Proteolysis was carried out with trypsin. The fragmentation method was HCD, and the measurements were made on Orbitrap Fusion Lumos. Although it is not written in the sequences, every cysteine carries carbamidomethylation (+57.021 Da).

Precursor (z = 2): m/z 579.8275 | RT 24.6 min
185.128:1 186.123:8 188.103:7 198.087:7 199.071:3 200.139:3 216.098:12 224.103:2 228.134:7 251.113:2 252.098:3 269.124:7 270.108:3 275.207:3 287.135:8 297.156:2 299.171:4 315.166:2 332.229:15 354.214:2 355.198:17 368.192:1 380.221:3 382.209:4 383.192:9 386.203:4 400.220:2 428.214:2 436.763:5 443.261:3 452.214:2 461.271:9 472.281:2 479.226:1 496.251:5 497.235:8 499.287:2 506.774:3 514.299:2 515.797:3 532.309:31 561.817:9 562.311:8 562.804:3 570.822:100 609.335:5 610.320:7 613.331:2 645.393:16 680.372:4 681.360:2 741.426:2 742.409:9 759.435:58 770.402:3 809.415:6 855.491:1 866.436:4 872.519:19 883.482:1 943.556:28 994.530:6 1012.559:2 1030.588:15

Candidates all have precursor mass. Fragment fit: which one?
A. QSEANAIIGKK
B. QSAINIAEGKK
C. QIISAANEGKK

B (QSAINIAEGKK).

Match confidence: very high, 99%
Matched peaks:
- 185.128: int(AI)
- 186.123: int(GK)
- 188.103: a2
- 198.087: b2-H2O
- 199.071: b2-NH3
- 200.139: int(IN-CO)
- 216.098: b2
- 228.134: int(IN)
- 269.124: b3-H2O
- 270.108: b3-NH3
- 275.207: y2
- 287.135: b3
- 297.156: int(EGK-H2O)
- 299.171: int(AIN)
- 315.166: int(EGK)
- 332.229: y3
- 380.221: y7(2+)
- 382.209: b4-H2O
- 383.192: b4-NH3
- 386.203: int(SAIN)
- 400.220: b4
- 428.214: int(NIAE)
- 436.763: y8(2+)
- 443.261: y4-H2O
- 461.271: y4
- 472.281: y9(2+)
- 496.251: b5-H2O
- 497.235: b5-NH3
- 506.774: b10(2+)
- 514.299: y5-H2O
- 515.797: y10(2+)
- 532.309: y5
- 570.822: precursor-H2O(2+)
- 609.335: b6-H2O
- 610.320: b6-NH3
- 645.393: y6
- 680.372: b7-H2O
- 681.360: b7-NH3
- 741.426: y7-H2O
- 742.409: y7-NH3
- 759.435: y7
- 809.415: b8-H2O
- 855.491: y8-NH3
- 866.436: b9-H2O
- 872.519: y8
- 943.556: y9
- 994.530: b10-H2O
- 1030.588: y10